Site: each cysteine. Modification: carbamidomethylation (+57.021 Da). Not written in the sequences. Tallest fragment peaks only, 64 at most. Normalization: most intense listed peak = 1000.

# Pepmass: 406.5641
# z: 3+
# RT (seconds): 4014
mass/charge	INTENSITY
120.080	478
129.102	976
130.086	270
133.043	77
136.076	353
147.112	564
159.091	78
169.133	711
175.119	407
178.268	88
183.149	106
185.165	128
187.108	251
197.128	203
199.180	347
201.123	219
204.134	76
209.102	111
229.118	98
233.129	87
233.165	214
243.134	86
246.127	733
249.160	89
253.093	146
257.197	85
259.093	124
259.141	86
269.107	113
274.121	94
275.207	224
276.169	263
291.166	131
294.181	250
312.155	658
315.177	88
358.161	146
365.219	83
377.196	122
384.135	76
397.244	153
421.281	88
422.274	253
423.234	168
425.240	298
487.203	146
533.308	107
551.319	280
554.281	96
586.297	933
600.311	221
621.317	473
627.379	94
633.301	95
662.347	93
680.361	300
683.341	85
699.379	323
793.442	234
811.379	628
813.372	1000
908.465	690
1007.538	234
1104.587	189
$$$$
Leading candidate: LPVDLEEFKK [confident, 99%]
Modified residues: none
Elemental formula: C57H92N12O17
Bond coverage: 9 of 9
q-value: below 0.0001
Order not shown by the fragments: none
Ion assignments:
  120.080 F immonium
  129.102 y1-H2O
  130.086 y1-NH3
  147.112 y1
  183.149 a2
  257.197 y2-H2O
  275.207 y2
  312.155 int(PVD)
  358.161 int(DLE)
  397.244 a4
  422.274 y3
  425.240 b4
  487.203 int(DLEE)
  533.308 y4-H2O
  551.319 y4
  554.281 int(PVDLE)
  662.347 y5-H2O
  680.361 y5
  793.442 y6
  908.465 y7
  1007.538 y8
  1104.587 y9

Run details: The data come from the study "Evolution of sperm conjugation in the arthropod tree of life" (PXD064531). The sample: organism: Cuerna striata; material: spermatostyles (pooled from several males); extract: SDS-PAGE gel slice, in-gel tryptic digest; fraction: gel slice 3. The proteins were cleaved with trypsin. MS/MS acquired on Orbitrap Fusion Lumos.